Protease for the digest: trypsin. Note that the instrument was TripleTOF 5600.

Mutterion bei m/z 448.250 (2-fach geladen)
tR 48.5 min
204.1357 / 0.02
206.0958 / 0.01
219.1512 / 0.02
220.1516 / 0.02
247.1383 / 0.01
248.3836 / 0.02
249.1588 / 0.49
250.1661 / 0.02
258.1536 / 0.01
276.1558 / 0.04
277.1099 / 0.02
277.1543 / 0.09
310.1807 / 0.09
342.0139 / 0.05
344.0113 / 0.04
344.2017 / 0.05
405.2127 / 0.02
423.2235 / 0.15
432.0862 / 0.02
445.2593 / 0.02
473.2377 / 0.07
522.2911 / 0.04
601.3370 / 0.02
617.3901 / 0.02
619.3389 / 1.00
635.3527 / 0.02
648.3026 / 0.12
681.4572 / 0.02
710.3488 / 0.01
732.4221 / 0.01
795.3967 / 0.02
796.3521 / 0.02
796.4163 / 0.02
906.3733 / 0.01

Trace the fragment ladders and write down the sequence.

The precursor m/z of 448.250 at charge 2+ translates to a neutral mass of 894.485 Da.

y series, read from the C-terminus, starting from water plus a proton (19.018):
y2 276.1558: +257.1380 = a mass that would fit E + K, or R + T
y3 423.2235: +147.0677 = F
y4 522.2911: +99.0676 = V
y5 619.3389: +97.0478 = P
y6 732.4221: +113.0832 = L/I
MH+ exceeds the last y ion by 163.07, corresponding to Y

Result: YLPVF{257.1380}, incomplete where a mass is shown. L is written for L/I.

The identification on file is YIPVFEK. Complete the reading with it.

257.1380 = EK (calculated 257.138)
Peptide mass: 894.485 Da (calculated).

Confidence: high
Other candidates: YLPVFEK - very low
Fragment assignments (top candidate):
276.1558	y_2 +EK
423.2235	y_3 +F
522.2911	y_4 +V
619.3389	y_5 +P
310.1807	y_5(2+)
732.4221	y_6 +I
277.1543	b_2 +YI
405.2127	y_3-H2O
601.3370	y_5-H2O
249.1588	a_2
473.2377	int PVFE